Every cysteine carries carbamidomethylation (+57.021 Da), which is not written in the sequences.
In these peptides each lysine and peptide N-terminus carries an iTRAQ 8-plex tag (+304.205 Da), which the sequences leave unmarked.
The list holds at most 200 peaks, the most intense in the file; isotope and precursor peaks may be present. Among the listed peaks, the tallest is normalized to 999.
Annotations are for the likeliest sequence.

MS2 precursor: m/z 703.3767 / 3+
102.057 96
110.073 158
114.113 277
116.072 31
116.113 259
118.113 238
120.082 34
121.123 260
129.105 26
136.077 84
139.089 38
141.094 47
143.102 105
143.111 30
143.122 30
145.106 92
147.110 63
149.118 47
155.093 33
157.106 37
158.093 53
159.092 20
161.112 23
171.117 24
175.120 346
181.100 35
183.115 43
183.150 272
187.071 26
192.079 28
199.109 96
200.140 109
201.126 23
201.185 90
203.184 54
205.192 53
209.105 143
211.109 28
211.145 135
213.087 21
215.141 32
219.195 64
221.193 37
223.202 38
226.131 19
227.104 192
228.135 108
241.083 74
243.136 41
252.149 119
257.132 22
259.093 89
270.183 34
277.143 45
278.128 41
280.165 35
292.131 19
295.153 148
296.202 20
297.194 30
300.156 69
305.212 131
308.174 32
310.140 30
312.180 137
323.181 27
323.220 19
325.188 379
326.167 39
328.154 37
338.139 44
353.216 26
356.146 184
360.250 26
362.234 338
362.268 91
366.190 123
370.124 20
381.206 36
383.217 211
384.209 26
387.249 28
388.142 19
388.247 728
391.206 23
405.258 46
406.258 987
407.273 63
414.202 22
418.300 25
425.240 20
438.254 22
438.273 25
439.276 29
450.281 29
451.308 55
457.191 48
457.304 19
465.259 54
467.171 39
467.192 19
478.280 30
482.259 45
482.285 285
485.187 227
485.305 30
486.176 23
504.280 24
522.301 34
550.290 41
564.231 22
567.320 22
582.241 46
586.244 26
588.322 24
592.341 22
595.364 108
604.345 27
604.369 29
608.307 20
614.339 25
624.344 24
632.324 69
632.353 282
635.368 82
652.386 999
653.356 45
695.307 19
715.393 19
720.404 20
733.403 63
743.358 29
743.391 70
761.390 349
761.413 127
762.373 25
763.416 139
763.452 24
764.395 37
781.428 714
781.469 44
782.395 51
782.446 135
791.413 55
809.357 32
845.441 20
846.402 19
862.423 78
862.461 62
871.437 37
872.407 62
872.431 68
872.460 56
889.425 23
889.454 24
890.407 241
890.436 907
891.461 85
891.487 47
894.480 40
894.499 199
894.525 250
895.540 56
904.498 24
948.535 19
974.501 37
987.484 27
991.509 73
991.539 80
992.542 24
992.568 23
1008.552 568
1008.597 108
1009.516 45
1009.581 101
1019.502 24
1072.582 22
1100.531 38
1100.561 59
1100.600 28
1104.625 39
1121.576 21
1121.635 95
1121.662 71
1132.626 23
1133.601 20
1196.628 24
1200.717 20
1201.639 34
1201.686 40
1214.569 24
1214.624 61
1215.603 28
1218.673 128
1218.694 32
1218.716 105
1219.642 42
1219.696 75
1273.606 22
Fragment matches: 110.073 [H immonium], 114.113 [reporter], 116.113 [reporter], 118.113 [reporter], 157.106 [y1-H2O], 158.093 [y1-NH3], 175.120 [y1], 187.071 [internal-EG], 200.140 [internal-LN-CO], 228.135 [internal-LN], 241.083 [internal-EE-H2O], 259.093 [internal-EE], 295.153 [y2-NH3], 300.156 [internal-LEG], 305.212 [whole tag], 312.180 [y2], 325.188 [internal-PLN], 356.146 [internal-PEE], 366.190 [y3-NH3], 383.217 [y3], 406.258 [b1], 438.273 [internal-PLNL], 465.259 [y4-NH3], 482.285 [y4], 485.187 [internal-PEEE], 485.305 [b2-H2O], 582.241 [internal-PEEEP], 595.364 [y5], 604.369 [a3], 614.339 [b3-H2O], 632.353 [b3], 635.368 [y6-NH3], 652.386 [y6], 733.403 [a4], 743.391 [b4-H2O], 761.390 [b4], 763.416 [y7-H2O], 764.395 [y7-NH3], 781.428 [y7], 872.431 [b5-H2O], 890.436 [b5], 894.525 [y8], 987.484 [b6], 991.539 [y9-NH3], 992.542 [y9-NH3 isotope], 1008.552 [y9], 1072.582 [a7], 1100.561 [b7], 1104.625 [y10-NH3], 1121.635 [y10], 1196.628 [b8-H2O], 1201.686 [y11-NH3], 1214.624 [b8], 1218.716 [y11]
Sequence: TPEEEPLNLEGLVAHR
Conf.: confident, 99%
Close rivals: none close
Precursor error: -6.3 ppm; Backbone bonds with an ion: 14 of 15; Source protein: Tensin 1 (TNS1, A0ABI7Y9K7); Location: 1012-1027; Organism: Felis catus; Precursor neutral mass: 2107.108 Da; Order not shown by the fragments: P2-E3

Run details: The biological source of the sample is Felis catus. Experimental condition: time: 7 days post-infection. Digestion: trypsin. Run on TripleTOF 5600.